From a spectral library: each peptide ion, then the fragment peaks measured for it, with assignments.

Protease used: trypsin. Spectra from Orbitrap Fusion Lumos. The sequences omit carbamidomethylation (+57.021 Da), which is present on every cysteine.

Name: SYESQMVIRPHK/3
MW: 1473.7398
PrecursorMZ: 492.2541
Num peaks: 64
101.0708 5 immonium Q
102.0547 3 immonium E
105.0656 2
129.1020 7 y1-H2O
130.0861 5 y1-NH3
136.0756 17 immonium Y
147.1126 11 y1
160.0754 2
175.1187 7
178.0863 6
181.0601 2
199.0712 3
216.0975 10 int SQ
223.1073 100 a2
235.1193 3 int PH
239.1504 4
251.1023 12 b2
258.1458 3
265.1179 3 int YE-CO
293.1123 3 int YE
305.1608 4
309.1187 5
327.1292 12 int ESQ-H2O
345.1407 5 int ESQ
347.1383 3 int SQM
362.1805 4
363.2170 3
381.2240 7 y3
458.1722 4
474.2769 4
475.2650 8
476.1800 2 int ESQM
495.7872 3
519.3131 2 y4-H2O
522.3143 2
537.3250 13 y4
539.3064 2 y9-H2O(2+)
539.7950 3 y9-NH3(2+)
594.3721 10
595.2960 3
595.8102 2
632.3915 4
650.4083 24 y5
679.4588 6
707.4531 9
727.4352 5
731.4603 2
749.4766 24 y6
752.4268 2
808.5015 2
826.4274 3
836.4958 10
844.4378 5
863.4883 2 y7-NH3
880.5166 34 y7
991.5561 9 y8-NH3
1008.5786 6 y8
1060.5281 2
1078.5518 3
1079.5388 2
1095.6072 18 y9
1096.5658 2
1206.6372 23 y10-H2O
1224.6484 29 y10
How sure: 0.99

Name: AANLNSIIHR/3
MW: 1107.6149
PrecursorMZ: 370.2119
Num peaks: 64
110.0711 13 immonium H
115.0864 49 a2
120.0805 55
141.0657 6
141.1018 5
143.0814 22 b2
143.1178 3
155.1177 9
158.0921 6 y1-NH3
159.0917 4
165.1021 17
169.0603 5
169.9490 21
170.0603 3
171.9447 3
173.1285 6
175.1186 52 y1
178.2109 3
183.1123 13
186.0871 15 int AN
187.9596 22
189.9552 28
195.9478 9
197.9439 100
200.1388 38 int NL-CO
202.0810 4 int NS
211.1072 8
212.9338 14
215.9544 24
228.1337 15 int NL
251.1494 5 int IH
252.1454 7
254.1492 4
257.1243 7 b3
287.6582 4
291.9302 28
295.1502 13 y2-NH3
297.1537 7 int LNS-H2O
305.1594 6
308.1216 3
312.1772 35 y2
315.1663 5 int LNS
325.1498 4
361.6985 4 y6-NH3(2+)
393.2235 6
408.2361 11 y3-NH3
425.2606 65 y3
435.2440 5
464.2608 36
538.3442 19 y4
552.2937 3
575.2922 17
592.3190 11
625.3764 47 y5
635.3611 3
705.3643 4
705.3734 4
722.3941 17 y6-NH3
739.4196 68 y6
749.4038 5
750.3934 6
852.5037 9 y7
862.4904 6
863.4811 5
How sure: 0.99

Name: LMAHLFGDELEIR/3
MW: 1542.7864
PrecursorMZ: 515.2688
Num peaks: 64
102.0546 17 immonium E
110.0711 28 immonium H
120.0807 18 immonium F
158.0922 6 y1-NH3
169.1332 59
175.1187 30 y1
181.1089 9 int AH-CO
185.0917 12
192.0768 8
197.1283 8
200.1026 28
202.1180 7
209.1029 46 int AH
215.1389 6 int EL-CO
217.0818 4 int DE-CO
217.1364 36 a2
223.1554 9 int HL-CO
243.1333 7 int EL
245.0768 5 int DE
245.1324 5 b2
251.1495 18 int HL
254.2301 5
265.6677 4 y4(2+)
271.1395 5
271.1763 8 y2-NH3
288.2025 73 y2
313.1517 22
322.1868 30 int AHL
340.1431 47 int MAH
366.1426 5
384.1896 7
399.2340 11 y3-H2O
417.2445 84 y3
425.2316 21 a4
453.2265 42 b4
469.2498 8
497.2356 7
530.3287 69 y4
538.3186 13 a5
555.2753 4 b10-H2O(2+)
566.3107 21 b5
570.2659 6
600.2950 7
641.3541 17 y5-H2O
659.3714 44 y5
685.3845 19 a6
713.3757 14 b6
770.3644 8
772.3443 12
774.3947 16 y6
813.4059 9 y7-H2O
831.4182 67 y7
885.4258 33 b8
901.3810 7
960.4745 12 y8-H2O
978.4869 100 y8
1014.4690 34 b9
1091.5701 69 y9
1210.6213 7 y10-H2O
1228.6270 32 y10
1264.6373 10
1299.6671 13 y11
1412.7028 6 y12-H2O
1430.7068 20 y12
How sure: 0.99

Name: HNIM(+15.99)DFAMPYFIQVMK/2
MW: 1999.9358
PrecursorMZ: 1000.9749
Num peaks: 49
100.8605 4
101.0706 8 immonium Q
104.0523 9 immonium M
110.0710 81 immonium H
115.7354 4
120.0804 34 immonium F
129.1019 24 y1-H2O
130.0854 9 y1-NH3
136.0753 13 immonium Y
138.0078 6
147.1125 25 y1
155.0907 7
196.6564 6
200.1389 14 int NI-CO
207.0871 17
224.1152 8 a2
228.1329 13 int NI
233.1286 19
235.0833 22 b2-NH3
242.1492 17 int IQ
252.1086 83 b2
261.1230 28 y2-NH3
278.1534 34 y2
341.2223 9
347.1822 31 b3-H2O
357.1544 9
365.1933 24 b3
377.2202 8 y3
380.1953 9
408.1923 43 int PYF
487.2641 9
488.2523 11 y4-NH3
505.2821 14 y4
511.2295 9
521.2803 18
618.3687 12 y5
627.2617 10 b5
649.3307 18 int PYFIQ
716.3563 12
748.4073 15 y6-NH3
781.3500 25
845.3585 55 b7
912.4070 37 b8-CH4SO
948.4043 10 a8
976.3961 100 b8
1025.5492 58 y8
1146.7653 8
1236.5272 27 b10
1499.7114 10
How sure: 0.99

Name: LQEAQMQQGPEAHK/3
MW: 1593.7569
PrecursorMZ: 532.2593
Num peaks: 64
101.0708 25 immonium Q
104.0526 18 immonium M
110.0711 10 immonium H
129.0659 6
129.1014 6 y1-H2O
130.0857 6 y1-NH3
131.1177 34
147.1123 11 y1
155.0806 4 int GP
183.0764 7
200.1023 18 int AQ
208.0965 8
225.1224 17 b2-NH3
240.0969 5 int QE-H2O
241.0805 4
242.1493 38 b2
243.0787 4
258.1084 7 int QE
260.1067 10 int QM
266.1597 8 y2-H2O
284.1706 26 y2
311.1338 30 int QEA-H2O
312.1204 5
329.1440 32 int QEA
349.1510 5
355.2072 20 y3
366.1781 4
371.1383 8
371.1909 12 b3
388.1637 5 int QMQ
438.7142 8 y8-H2O(2+)
439.2033 8
440.1766 16
442.2308 11 b4
464.2238 4
492.2202 8
513.2435 7 y9(2+)
553.2623 5 b5-NH3
569.2597 4
570.2916 20 b5
581.3023 33 y5
612.7902 5 y11(2+)
620.3079 7 y6-H2O
638.3234 100 y6
677.3222 7
677.8103 5
731.3384 12
748.3717 10 y7-H2O
749.3576 55 y7-NH3
766.3817 27 y7
859.4049 7
860.3901 8
876.4308 6 y8-H2O
877.4158 36 y8-NH3
894.4414 18 y8
920.5276 5
990.4363 7
1025.4768 30 y9
1062.5724 49
1135.5212 18 y10-H2O
1153.5369 5 y10
1318.5793 6
1335.5989 12 y12-H2O
1464.6528 20 y13-NH3
How sure: 0.99